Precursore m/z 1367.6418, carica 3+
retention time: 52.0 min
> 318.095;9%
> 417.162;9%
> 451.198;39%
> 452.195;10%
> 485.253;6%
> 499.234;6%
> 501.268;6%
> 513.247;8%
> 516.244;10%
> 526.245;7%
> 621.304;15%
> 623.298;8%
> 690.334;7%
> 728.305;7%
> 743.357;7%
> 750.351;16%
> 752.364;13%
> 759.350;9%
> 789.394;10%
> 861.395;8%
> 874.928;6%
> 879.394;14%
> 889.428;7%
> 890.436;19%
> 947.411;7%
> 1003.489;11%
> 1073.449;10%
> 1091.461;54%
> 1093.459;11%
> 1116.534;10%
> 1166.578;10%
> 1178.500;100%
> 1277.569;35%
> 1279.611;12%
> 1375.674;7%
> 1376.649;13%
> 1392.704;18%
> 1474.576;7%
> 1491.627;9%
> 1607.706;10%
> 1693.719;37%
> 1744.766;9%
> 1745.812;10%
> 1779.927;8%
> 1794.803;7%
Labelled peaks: 318.095 (int. SDD); 417.162 (int. EESA); 451.198 (y4); 513.247 (int. PVGC(cam)V); 621.304 (y6); 690.334 (b6); 750.351 (y7); 789.394 (b7); 879.394 (y8); 890.436 (b8); 1073.449 (y10-18); 1091.461 (y10); 1178.500 (y11); 1277.569 (y12); 1279.611 (b11); 1375.674 (b12-17); 1376.649 (y13); 1392.704 (b12); 1693.719 (y16)
Likeliest peptide: YLPVGC(cam)VTFQNISSNVLEESAVSDDVVSPDEEGIC(cam)SGK, probability 0.90
Formula: C174H274N44O66S2 | Calculated mass: 4099.8878 Da | Error: +3.8 ppm | Backbone bonds with an ion: 14 of 37 | Protein: Dedicator of cytokinesis protein 7 (DOCK7, Q96N67) | Residues: 1730-1767 | Measured neutral mass: 4099.904 Da | Order taken from the database: Y1-C6, F9-N11, S13-V22, S23-D25, P29-D30, G33-I34, C35-K38

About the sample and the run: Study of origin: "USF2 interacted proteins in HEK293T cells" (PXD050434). Sample species: Homo sapiens. Enzymatic digestion was performed using trypsin. The fragmentation method was HCD, and the measurements were made on Orbitrap Exploris 240.